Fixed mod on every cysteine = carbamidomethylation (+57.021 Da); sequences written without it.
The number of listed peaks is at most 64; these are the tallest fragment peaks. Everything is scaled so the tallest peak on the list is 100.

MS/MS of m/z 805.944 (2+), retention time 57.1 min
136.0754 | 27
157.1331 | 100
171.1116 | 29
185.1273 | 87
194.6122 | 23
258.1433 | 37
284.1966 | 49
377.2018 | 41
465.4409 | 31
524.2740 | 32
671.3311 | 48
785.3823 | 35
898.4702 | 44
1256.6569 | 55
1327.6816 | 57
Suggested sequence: AIVASASLLNFFTEK
Posterior probability: 99%
PTMs: none | Theoretical neutral mass: 1609.8716 Da | Bond coverage: 8 of 14 | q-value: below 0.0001 | Source protein: Phosphatidylinositol 4-kinase STT4 (STT4, P37297) | Species: Saccharomyces cerevisiae | Observed mass: 1609.873 Da
What each peak is: y3 at 377.2018, y4 at 524.2740, y5 at 671.3311, y6 at 785.3823, y7 at 898.4702, y11 at 1256.6569, y12 at 1327.6816, b2 at 185.1273, b3 at 284.1966, y2-H2O at 258.1433, a2 at 157.1331, VA internal at 171.1116

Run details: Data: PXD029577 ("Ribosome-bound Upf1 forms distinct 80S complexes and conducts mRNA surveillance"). Sampled organism(s): Saccharomyces cerevisiae. The study asks when and how the nonsense-mediated mRNA decay factors Upf1, Upf2 and Upf3 associate with ribosomes in yeast. FLAG-tagged wild-type and mutant Upf proteins were immunopurified with their bound ribosomes, and the input and immunopurified ribosome fractions were analysed by mass spectrometry. Biological triplicates of each strain were measured in technical triplicate. Experimental condition: method: Orbitrap Fusion Lumos, C-terminal FLAG tag dataset. Proteins were cut into peptides with trypsin.